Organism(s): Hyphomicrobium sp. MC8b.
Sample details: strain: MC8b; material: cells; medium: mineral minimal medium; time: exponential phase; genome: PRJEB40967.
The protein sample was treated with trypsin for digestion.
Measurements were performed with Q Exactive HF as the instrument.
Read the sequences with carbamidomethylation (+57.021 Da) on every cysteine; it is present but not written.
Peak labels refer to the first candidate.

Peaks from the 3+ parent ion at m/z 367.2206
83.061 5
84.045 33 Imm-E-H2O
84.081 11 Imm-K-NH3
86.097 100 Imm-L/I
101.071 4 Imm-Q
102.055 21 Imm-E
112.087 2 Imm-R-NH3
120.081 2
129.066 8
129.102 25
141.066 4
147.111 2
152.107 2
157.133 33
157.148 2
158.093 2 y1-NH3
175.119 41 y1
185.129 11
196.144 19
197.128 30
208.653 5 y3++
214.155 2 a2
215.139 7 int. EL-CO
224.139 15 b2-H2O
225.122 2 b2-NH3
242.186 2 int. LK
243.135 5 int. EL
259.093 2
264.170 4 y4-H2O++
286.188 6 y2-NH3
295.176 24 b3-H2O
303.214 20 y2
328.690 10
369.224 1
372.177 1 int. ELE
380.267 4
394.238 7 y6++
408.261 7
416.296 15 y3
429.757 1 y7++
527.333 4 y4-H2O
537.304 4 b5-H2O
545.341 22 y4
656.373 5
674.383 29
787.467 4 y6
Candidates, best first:
1. IQAELELKR: 0.60
2. QIAELELKR: 0.25
3. IQALEELKR: 0.10